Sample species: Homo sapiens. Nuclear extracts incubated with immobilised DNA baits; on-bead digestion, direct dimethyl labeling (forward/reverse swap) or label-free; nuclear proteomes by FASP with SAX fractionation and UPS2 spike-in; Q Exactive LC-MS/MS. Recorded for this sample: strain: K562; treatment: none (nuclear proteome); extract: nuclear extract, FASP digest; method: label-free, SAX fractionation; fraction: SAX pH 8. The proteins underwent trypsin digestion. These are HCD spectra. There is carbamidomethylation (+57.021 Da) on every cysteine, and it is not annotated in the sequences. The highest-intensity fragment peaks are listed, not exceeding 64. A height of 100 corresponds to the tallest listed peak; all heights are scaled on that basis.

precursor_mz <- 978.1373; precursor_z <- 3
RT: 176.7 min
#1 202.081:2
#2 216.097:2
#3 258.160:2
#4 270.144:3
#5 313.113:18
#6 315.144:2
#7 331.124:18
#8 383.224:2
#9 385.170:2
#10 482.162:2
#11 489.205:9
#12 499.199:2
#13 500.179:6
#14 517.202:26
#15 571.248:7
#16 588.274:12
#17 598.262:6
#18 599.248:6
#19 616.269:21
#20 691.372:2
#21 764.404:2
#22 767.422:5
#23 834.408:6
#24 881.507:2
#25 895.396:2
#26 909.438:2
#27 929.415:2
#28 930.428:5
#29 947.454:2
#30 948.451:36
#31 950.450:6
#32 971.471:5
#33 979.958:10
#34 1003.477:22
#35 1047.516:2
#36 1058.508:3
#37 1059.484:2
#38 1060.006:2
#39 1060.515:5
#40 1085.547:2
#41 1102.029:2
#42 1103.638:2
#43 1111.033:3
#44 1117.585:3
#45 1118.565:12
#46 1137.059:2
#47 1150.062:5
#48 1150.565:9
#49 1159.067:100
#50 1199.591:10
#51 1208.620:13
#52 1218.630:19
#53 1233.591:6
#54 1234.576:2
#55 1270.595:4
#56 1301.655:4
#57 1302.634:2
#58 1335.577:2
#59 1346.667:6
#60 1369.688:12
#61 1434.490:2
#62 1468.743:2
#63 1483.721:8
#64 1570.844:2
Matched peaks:
202.08,b2+
313.11,b3-H2O+
331.12,b3+
489.21,a4+
499.20,b4-H2O+
500.18,b4-NH3+
517.20,b4+
588.27,a5+
598.26,b5-H2O+
599.25,b5-NH3+
616.27,b5+
691.37,y6+
909.44,b8-H2O+
930.43,y8-H2O+
948.45,y8+
1003.48,y18++
1047.52,y9+
1060.01,y19++
1060.52,y19++ M+1
1102.03,y20-NH3++
1118.57,y10+
1150.06,y21-H2O++
1150.57,y21-NH3++
1159.07,y21++
1199.59,y22-H2O++
1208.62,y22++
1233.59,y11+
1301.66,y23++
1346.67,y12+
1483.72,y13+
Top candidate: NSQ(+0.98)WVPTLPNSSHHLDAVPCSTTINR, probability 0.75; N(+0.98)SQWVPTLPNSSHHLDAVPCSTTINR, probability 0.20
Organism: Homo sapiens; Neutral mass: 2931.390 Da